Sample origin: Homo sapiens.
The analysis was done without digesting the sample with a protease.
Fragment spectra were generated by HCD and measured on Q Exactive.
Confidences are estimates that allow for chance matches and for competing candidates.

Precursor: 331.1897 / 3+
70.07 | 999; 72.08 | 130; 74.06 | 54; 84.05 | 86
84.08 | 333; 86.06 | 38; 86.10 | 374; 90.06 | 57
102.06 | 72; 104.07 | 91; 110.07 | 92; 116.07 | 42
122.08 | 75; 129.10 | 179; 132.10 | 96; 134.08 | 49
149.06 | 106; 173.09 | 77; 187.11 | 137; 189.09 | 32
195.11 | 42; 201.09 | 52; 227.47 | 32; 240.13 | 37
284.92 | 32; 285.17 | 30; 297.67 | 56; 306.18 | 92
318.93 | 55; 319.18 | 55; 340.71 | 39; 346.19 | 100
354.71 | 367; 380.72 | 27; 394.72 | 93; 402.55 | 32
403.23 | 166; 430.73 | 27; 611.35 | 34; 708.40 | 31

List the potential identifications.
KEKQPPPPA (prob. 0.95)

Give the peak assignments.
90.06 y1, 187.11 y2, 611.35 b5, 306.18 b5^2, 708.40 b6, 354.71 b6^2, 403.23 b7^2, 240.13 b2-H2O, 297.67 b5-NH3^2, 346.19 b6-NH3^2, 394.72 b7-NH3^2, 195.11 internal PP, 70.07 P immonium, 84.05 E-H2O immonium, 84.08 K-NH3 immonium, 102.06 E immonium

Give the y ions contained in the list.
y1 and y2.